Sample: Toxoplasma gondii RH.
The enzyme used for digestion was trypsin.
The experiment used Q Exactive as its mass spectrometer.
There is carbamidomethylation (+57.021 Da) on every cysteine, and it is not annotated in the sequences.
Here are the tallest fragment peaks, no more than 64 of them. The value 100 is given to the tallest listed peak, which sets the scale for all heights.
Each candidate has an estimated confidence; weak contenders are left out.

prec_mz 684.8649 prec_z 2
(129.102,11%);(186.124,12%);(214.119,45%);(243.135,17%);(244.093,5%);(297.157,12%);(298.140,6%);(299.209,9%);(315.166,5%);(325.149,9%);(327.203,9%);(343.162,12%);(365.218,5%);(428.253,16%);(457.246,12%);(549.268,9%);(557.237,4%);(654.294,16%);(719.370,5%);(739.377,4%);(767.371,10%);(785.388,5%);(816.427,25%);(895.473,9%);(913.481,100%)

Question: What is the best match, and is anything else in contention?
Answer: GGVLEPPGICEIK
Probability correct: 0.99

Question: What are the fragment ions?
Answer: 129.102 -> y1-H2O+, 186.124 -> a3+, 214.119 -> b3+, 243.135 -> int(LE), 299.209 -> a4+, 327.203 -> b4+, 365.218 -> int(PPGI), 457.246 -> y8++, 549.268 -> y4+, 557.237 -> int(PGICE), 654.294 -> int(PPGICE), 719.370 -> y6+, 816.427 -> y7+, 895.473 -> y8-H2O+, 913.481 -> y8+